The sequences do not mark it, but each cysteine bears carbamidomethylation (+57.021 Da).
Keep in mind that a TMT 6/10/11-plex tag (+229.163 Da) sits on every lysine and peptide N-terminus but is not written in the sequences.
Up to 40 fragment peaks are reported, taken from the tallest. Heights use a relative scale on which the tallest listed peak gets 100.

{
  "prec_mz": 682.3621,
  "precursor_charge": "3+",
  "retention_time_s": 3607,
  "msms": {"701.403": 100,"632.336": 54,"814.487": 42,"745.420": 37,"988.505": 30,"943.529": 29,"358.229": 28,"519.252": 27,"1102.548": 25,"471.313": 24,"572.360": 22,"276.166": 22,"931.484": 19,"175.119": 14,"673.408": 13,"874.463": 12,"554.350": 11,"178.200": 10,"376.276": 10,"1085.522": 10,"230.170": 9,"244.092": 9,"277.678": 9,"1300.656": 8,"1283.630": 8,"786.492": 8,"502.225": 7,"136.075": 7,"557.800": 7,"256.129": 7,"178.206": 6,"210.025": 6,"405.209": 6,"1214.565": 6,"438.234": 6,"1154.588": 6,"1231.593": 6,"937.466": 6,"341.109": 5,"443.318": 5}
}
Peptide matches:
- QITELENGGEILNETR: almost certain
Modifications: only the fixed ones; Molecular formula: C83[13C]4H146N23[15N]O32; Error: +0.3 ppm; Cleavages seen: 15 of 15; Species: Mus musculus; Measured neutral mass: 2044.064 Da
Marked peaks:
701.403	b(4)+
632.336	y(5)+
814.487	b(5)+
745.420	y(6)+
988.505	y(9)+
943.529	b(6)+
358.229	b(1)+
519.252	y(4)+
1102.548	y(10)+
471.313	b(2)+
572.360	b(3)+
276.166	y(2)+
931.484	y(8)+
175.119	y(1)+
673.408	a(4)+
874.463	y(7)+
554.350	b(3)-H2O+
1085.522	y(10)-NH3+
230.170	cleaved tag
244.092	internal EN
1300.656	b(10)+
1283.630	b(10)-NH3+
786.492	a(5)+
502.225	y(4)-NH3+
405.209	y(3)+
1214.565	y(11)-NH3+
1154.588	b(9)-NH3+
1231.593	y(11)+
443.318	a(2)+

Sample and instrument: Sample: Mus musculus. The sample: run type: fraction series; material: liver; genotype: Hlcs floxed; time: 24 h fasted; tmt mix: eGFP-injected control and iCre-injected Hlcs liver knockout; fraction: 22. Enzyme used for proteolysis: trypsin. Acquisition details: instrument Orbitrap Fusion Lumos, fragmentation HCD.